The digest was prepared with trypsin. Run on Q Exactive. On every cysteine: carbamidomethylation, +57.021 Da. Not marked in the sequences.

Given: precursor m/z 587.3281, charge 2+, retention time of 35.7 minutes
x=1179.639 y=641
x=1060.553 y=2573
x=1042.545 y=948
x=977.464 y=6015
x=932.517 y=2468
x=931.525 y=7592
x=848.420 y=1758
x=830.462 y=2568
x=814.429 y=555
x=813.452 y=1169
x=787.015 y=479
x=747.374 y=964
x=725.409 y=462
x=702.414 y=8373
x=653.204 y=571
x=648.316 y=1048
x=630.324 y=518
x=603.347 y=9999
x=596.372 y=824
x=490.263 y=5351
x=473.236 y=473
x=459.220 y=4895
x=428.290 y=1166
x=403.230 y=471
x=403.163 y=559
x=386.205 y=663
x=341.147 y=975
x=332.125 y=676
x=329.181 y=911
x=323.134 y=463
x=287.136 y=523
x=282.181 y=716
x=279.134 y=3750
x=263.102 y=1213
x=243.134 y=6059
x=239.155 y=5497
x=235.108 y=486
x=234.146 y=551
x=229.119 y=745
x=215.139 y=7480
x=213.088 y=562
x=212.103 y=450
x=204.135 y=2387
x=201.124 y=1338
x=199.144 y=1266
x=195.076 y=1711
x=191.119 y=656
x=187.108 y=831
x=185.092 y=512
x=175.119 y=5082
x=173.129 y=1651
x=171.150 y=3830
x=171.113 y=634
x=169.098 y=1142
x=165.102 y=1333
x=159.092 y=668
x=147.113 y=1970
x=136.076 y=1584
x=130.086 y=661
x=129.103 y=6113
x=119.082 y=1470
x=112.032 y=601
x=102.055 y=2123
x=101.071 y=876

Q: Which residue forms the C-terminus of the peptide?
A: Arginine (R).

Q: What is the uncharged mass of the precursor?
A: Take the m/z, subtract 1.00728, multiply what remains by 2, and you get 1172.642 Da.

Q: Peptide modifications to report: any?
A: No modification to report.

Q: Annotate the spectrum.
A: 603.347: y5, 702.414: y6, 931.525: y8, 215.139: a2, 243.134: b2, 490.263: y4, 175.119: y1, 1060.553: y9, 830.462: y7, 102.055: Imm-E, 173.129: LS-CO internal, 201.124: LS internal, 813.452: y7-NH3, 169.098: SV-H2O internal, 1042.545: y9-H2O, 329.181: TQV internal, 101.071: Imm-Q, 187.108: SV internal, 229.119: VE internal, 386.205: y3-NH3, 287.136: y2-NH3, 473.236: y4-NH3, 403.230: y3

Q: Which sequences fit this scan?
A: IETQVLSVER (99%)